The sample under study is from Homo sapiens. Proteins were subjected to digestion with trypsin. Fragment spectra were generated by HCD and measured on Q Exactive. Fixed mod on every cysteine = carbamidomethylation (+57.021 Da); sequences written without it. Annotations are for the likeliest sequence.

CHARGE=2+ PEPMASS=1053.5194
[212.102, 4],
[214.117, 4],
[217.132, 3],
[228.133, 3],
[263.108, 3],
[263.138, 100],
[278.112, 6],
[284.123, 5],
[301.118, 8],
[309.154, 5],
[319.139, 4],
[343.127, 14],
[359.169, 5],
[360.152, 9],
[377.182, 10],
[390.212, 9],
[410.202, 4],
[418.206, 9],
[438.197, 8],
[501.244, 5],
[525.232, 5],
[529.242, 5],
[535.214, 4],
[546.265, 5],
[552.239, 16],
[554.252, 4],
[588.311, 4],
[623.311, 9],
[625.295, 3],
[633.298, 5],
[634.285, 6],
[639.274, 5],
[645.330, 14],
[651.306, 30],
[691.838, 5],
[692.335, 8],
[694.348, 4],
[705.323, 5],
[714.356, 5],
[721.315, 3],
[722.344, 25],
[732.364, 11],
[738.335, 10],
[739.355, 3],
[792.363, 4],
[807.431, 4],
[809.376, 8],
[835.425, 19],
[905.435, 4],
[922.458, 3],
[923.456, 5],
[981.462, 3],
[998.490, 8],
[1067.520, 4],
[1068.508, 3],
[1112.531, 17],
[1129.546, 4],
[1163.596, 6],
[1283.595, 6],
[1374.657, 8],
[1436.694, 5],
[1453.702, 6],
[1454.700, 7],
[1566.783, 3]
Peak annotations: {"214.117": "GGV internal", "263.138": "y_2", "309.154": "PPN internal", "319.139": "b_4", "359.169": "y_3-H2O", "360.152": "y_3-NH3", "377.182": "y_3", "390.212": "a_5", "418.206": "b_5", "438.197": "PPNE internal", "529.242": "b_6-NH3", "546.265": "b_6", "552.239": "PPNEN internal", "554.252": "PNENV internal", "625.295": "PNENVA internal", "645.330": "b_7", "651.306": "PPNENV internal", "714.356": "b_8-H2O", "732.364": "b_8", "1283.595": "b_13", "1374.657": "y_12", "1453.702": "b_15", "1454.700": "b_15 13C", "1566.783": "b_16"}
What it could be:
1. GFGGVQVSPPNENVAIYNPF (99%)
PTMs: none | Error: +1.2 ppm | Share of listed intensity explained: 53% | Bonds covered: 10 of 19 | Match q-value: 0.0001 | From protein: Pancreatic alpha-amylase (AMY2A, P04746) | Location: 51-70 | Organism: Homo sapiens | Termini: one end was not made by the enzyme | Order not fixed by the main ion series: G1-G4, P9-N13, V14-A15, P19-F20